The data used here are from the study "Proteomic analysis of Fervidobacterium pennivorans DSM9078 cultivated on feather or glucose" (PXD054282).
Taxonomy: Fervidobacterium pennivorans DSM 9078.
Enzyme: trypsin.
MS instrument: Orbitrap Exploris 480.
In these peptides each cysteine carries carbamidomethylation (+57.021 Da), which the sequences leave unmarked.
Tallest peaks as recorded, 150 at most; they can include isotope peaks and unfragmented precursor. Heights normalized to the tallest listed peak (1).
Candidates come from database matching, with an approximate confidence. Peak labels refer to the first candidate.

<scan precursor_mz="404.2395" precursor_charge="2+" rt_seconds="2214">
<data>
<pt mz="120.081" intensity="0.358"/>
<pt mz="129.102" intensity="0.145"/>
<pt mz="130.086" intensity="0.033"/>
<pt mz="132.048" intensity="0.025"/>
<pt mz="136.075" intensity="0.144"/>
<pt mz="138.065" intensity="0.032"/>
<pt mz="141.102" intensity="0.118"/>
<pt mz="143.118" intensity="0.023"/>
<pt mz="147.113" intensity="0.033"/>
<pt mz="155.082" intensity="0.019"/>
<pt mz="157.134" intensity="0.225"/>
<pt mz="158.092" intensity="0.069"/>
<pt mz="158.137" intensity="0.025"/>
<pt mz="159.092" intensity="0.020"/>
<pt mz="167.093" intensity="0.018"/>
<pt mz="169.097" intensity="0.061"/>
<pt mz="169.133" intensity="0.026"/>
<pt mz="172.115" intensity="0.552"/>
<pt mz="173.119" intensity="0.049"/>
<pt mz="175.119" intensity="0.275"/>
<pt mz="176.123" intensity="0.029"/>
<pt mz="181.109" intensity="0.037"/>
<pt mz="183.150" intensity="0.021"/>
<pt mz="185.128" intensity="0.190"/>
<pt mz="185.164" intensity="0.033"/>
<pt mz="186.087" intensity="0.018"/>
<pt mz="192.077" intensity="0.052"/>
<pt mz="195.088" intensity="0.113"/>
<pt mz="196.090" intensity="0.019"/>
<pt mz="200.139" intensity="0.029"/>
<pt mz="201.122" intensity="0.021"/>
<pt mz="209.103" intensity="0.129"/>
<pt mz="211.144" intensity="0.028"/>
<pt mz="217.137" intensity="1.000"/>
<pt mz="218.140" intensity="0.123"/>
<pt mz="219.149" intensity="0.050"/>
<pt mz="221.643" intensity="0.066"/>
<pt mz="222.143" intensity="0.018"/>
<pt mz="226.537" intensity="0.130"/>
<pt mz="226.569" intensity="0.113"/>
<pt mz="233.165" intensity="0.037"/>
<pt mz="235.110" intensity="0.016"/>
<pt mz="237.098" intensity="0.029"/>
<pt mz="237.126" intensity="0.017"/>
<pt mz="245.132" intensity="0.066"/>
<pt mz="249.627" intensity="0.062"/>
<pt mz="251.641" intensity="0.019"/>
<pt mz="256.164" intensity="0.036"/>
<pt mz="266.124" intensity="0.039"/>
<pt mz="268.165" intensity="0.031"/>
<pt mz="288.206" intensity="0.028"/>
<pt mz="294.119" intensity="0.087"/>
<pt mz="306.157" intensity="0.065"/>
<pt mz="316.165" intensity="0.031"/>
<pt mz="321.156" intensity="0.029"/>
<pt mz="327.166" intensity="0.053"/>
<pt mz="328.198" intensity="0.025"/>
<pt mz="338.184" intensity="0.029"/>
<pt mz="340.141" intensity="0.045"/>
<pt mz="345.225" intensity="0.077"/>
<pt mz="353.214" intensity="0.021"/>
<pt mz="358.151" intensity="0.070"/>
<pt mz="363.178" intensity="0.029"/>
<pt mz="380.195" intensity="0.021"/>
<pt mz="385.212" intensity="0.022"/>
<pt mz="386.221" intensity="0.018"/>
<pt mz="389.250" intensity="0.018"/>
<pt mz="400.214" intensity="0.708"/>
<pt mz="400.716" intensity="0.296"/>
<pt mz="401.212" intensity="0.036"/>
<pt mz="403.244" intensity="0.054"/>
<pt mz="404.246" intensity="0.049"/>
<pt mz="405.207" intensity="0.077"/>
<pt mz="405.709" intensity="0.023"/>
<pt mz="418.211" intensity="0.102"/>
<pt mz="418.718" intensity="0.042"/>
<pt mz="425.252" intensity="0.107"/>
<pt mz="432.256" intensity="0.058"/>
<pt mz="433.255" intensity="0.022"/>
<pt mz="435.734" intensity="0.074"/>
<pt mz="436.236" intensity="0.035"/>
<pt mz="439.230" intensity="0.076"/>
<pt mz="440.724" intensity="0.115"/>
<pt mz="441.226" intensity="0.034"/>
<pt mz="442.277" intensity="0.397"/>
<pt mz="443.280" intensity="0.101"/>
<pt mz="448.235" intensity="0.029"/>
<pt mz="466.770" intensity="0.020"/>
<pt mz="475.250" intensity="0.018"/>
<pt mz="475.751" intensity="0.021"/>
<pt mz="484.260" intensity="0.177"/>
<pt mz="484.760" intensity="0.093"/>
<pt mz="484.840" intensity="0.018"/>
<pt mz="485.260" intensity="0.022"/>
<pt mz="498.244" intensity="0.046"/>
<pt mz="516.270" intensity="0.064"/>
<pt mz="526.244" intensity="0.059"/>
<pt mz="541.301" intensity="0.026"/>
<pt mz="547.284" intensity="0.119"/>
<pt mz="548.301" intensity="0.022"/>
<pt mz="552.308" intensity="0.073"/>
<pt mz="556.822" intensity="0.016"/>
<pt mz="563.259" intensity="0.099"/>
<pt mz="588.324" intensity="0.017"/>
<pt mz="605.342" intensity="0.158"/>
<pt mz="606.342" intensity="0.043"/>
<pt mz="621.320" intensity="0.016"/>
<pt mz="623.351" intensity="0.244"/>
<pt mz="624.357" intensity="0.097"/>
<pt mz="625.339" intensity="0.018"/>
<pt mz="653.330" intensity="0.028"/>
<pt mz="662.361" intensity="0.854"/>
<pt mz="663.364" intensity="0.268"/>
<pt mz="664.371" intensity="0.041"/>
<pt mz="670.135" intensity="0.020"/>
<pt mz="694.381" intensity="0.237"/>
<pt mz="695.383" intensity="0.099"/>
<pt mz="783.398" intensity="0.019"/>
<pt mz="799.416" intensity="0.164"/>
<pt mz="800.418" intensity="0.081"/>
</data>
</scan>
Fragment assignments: y1 +R = 175.12, y2 +Y = 338.18, y3 +T = 439.23, y4 +L = 552.31, y5 +A = 623.35, y6 +A = 694.38, b2 +LA = 185.13, b3 +A = 256.16, y1-NH3 = 158.09, y2-NH3 = 321.16, y5-H2O = 605.34, a2 = 157.13, imm. Y = 136.08, a2 M+1 = 158.14, y1 M+1 = 176.12, y5-H2O M+1 = 606.34, y5 M+1 = 624.36, y6 M+1 = 695.38
Top hit: LAALTYR (99%)
Mods: none; Molecular formula: C37H62N10O10; Cleavages seen: 6 of 6; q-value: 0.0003; Protein: Tetratricopeptide repeat protein (Ferpe_0241, H9UA47); Residues: 284-290; Measured neutral mass: 806.464 Da; Order taken from the database: none